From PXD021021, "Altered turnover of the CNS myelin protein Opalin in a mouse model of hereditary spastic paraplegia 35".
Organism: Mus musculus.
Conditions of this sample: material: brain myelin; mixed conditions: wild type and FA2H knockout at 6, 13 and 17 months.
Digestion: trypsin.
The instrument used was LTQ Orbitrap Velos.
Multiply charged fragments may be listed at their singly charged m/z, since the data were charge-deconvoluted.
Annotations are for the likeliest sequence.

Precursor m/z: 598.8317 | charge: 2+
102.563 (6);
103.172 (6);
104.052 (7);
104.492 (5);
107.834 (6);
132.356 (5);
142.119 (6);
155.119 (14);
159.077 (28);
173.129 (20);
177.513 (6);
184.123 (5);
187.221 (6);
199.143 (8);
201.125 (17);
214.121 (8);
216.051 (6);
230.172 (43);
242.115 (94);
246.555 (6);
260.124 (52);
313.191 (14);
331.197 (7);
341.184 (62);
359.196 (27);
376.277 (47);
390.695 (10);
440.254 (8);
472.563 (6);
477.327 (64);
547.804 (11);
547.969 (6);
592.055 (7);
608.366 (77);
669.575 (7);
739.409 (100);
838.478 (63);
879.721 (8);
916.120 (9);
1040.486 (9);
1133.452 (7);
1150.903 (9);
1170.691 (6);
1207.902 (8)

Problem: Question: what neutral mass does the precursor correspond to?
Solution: 1195.649 Da, from (m/z − 1.00728) × 2.

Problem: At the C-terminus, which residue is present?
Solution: Lysine, i.e. K.

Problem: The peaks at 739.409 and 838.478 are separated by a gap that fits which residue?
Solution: It works out to 99.069, which fits valine (V) (residue mass 99.068).

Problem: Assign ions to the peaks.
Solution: 104.052 (imm(M)), 159.077 (b2), 173.129 (int TV-CO), 199.143 (int VV), 201.125 (int TV), 230.172 (tag ion), 242.115 (b3-H2O), 260.124 (b3), 341.184 (b4-H2O), 359.196 (b4), 376.277 (y1), 440.254 (b5-H2O), 477.327 (y2), 608.366 (y3), 739.409 (y4), 838.478 (y5)

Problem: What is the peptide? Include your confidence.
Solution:
1. SATVVMMTK[+229.1629]	99%